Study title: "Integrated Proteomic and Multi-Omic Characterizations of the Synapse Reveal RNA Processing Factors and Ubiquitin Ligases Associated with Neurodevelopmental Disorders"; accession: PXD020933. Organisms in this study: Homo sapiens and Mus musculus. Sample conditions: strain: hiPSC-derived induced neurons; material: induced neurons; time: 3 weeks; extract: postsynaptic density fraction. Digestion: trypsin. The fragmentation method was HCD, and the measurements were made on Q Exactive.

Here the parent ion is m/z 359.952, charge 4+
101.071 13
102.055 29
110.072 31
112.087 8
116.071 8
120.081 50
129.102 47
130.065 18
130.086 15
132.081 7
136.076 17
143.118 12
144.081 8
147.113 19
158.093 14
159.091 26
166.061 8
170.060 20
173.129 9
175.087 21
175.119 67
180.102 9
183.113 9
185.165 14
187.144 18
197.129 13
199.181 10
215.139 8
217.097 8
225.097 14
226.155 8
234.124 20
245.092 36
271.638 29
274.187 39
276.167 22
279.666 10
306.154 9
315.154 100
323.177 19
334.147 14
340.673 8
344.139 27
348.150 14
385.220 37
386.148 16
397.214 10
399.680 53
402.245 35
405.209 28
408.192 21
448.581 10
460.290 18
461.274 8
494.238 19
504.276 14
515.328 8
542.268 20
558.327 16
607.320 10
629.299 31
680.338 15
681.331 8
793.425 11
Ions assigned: y1 = 175.119; y2 = 274.187; y3 = 402.245; y4 = 515.328; b2 = 226.155; b6 = 680.338; b6 2+ = 340.673; b7 = 793.425; b7 2+ = 397.214; y1-NH3 = 158.093; y3-NH3 = 385.220; imm. Q = 101.071; imm. E = 102.055; imm. H = 110.072; imm. R-NH3 = 112.087
Candidate: KPHTESLELQVR
Assignment confidence: 0.99
Mods: none | Molecular formula: C62H105N19O20 | Calculated monoisotopic mass: 1435.7783 Da | Intensity explained: 26% | Bonds covered: 7 of 11 | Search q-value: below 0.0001 | Measured neutral mass: 1435.779 Da | Order taken from the database: K1-P2, H3-S6